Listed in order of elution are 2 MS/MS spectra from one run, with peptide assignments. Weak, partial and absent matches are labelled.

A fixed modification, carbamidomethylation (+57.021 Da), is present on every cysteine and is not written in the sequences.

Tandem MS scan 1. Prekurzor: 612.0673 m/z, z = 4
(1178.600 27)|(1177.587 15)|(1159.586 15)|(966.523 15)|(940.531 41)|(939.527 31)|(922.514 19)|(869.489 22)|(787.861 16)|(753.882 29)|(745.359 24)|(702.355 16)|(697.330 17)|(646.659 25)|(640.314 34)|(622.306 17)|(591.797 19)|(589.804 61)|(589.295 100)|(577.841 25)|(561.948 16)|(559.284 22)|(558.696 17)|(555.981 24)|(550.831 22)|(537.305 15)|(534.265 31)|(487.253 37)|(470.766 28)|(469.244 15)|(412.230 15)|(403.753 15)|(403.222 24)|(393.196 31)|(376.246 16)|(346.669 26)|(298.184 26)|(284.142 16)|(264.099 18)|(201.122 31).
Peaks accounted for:
487.253  y5
1177.587  y11
589.295  y11²⁺
393.196  y11³⁺
697.330  y13²⁺ +DT
753.882  y14²⁺ +I
939.527  b9
469.244  y5-H2O
1159.586  y11-H2O
745.359  y14-NH3²⁺
201.122  a2
Suggested sequence: IDVKGPTLDIDTPDIDIHGPEGK [about even, 60%]

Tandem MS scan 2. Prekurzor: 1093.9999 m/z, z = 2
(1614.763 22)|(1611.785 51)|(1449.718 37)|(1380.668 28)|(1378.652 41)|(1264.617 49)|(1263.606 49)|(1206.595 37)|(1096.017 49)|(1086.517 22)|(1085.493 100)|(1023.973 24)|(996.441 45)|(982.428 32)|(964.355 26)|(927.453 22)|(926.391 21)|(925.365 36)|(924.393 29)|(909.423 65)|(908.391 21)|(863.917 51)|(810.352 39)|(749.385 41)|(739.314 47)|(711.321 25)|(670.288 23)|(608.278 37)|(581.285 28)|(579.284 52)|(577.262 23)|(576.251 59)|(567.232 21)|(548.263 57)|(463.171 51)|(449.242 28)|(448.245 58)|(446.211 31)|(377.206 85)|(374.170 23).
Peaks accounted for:
377.206  y3 +TEK
448.245  y4 +A
579.284  y5 +M
749.385  y7 +GI
909.423  y8 +C
996.441  y9 +S
1206.595  y11 +PI
1263.606  y12 +G
927.453  y17²⁺
463.171  b4
576.251  b5 +I
739.314  b6 +Y
810.352  b7 +A
924.393  b8 +N
711.321  a6
1085.493  prec-NH3²⁺
1264.617  y12 isotope
Suggested sequence: MMAEIYANGPISCGIMATEK [almost certain, 99%]

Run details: The sample was obtained from Ovis aries. Protease: trypsin. MS/MS acquired on timsTOF Pro.